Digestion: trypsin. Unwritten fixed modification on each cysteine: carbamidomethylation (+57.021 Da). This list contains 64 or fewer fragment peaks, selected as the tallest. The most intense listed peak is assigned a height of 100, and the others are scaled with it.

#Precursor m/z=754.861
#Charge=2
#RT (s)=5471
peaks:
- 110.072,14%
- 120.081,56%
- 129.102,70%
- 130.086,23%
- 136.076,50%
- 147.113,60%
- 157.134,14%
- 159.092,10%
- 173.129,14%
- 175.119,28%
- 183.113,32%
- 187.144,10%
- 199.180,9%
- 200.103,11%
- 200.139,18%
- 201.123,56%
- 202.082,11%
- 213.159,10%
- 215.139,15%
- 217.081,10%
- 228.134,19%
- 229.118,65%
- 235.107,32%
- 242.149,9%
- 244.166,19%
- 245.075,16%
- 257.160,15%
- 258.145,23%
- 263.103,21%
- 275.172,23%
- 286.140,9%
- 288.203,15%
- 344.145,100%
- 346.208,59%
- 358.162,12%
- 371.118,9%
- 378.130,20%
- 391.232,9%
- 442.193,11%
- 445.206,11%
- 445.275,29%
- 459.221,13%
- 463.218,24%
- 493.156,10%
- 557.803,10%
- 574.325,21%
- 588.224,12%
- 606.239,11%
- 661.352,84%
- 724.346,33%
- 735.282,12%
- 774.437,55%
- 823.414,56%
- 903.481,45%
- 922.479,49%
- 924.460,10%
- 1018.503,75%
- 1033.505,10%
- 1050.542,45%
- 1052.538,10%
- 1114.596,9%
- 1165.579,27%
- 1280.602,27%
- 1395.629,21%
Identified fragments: 147.113 y1+ +K, 275.172 y2+ +Q, 346.208 y3+ +A, 445.275 y4+ +V, 574.325 y5+ +E, 661.352 y6+ +S, 774.437 y7+ +L, 903.481 y8+ +E, 1018.503 y9+ +D, 1165.579 y10+ +F, 1280.602 y11+ +D, 1395.629 y12+ +D, 229.118 b2+ +LD, 344.145 b3+ +D, 606.239 b5+ +FD, 735.282 b6+ +E, 129.102 y1-H2O+, 130.086 y1-NH3+, 257.160 y2-H2O+, 258.145 y2-NH3+, 588.224 b5-H2O+, 201.123 a2+, 200.103 internal AQ, 217.081 internal SE, 235.107 internal DF-CO, 245.075 internal DE, 263.103 internal DF, 358.162 internal DEL, 378.130 internal DDF, 493.156 internal DDFD, 120.081 Imm-F
Likeliest peptide: LDDFDELSEVAQK (confident)
Calculated monoisotopic mass: 1507.7042 Da
Explained intensity: 64%
Bonds covered: 12 of 12
Protein match: Carboxypeptidase A2 (CPA2, P48052)
Position in protein: 323-335
Taxon: Homo sapiens
Observed mass: 1507.707 Da